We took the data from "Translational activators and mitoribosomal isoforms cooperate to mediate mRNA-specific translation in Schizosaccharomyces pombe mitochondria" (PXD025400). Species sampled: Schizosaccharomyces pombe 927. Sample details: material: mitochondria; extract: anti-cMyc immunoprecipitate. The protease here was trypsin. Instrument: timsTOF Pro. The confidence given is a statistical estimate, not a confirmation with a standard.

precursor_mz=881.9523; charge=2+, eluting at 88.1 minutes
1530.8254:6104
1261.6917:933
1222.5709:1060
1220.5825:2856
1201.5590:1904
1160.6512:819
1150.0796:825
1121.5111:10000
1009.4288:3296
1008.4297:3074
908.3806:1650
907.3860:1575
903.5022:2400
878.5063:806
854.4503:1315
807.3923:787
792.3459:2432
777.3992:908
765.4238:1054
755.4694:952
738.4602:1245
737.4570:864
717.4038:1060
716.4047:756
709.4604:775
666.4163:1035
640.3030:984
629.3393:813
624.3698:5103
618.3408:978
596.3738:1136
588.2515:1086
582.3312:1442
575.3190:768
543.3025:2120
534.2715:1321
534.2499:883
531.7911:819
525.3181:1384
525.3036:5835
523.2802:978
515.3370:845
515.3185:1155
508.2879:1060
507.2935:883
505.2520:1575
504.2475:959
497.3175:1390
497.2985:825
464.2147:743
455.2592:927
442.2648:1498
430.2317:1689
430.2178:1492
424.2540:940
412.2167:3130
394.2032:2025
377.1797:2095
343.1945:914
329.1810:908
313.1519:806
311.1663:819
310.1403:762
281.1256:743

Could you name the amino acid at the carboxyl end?
Arginine, R.

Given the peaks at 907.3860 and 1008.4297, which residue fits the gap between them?
Measured gap 101.0437 versus residue mass 101.0477: a match to threonine (T).

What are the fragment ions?
y4 = 534.2715; y6 = 792.3459; y7 = 907.3860; y8 = 1008.4297; y9 = 1121.5111; y10 = 1220.5825; b4 = 329.1810; b5 = 430.2317; b8 = 755.4694; b4-18 = 311.1663; b5-18 = 412.2167; b6-18 = 525.3036; b7-18 = 624.3698; b8-18 = 737.4570; y8+i = 1009.4288

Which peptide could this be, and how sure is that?
* SLGATIVITDEELMDR | 0.99

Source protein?
Enoyl-[acyl-carrier-protein] reductase, mitochondrial (etr1, Q10488), residues 220 to 235.

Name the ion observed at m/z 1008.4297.
Peak at m/z 1008.4297, assigned y8: the last 8 residues (TDEELMDR), charge 1+.

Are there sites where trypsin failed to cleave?
Zero missed sites.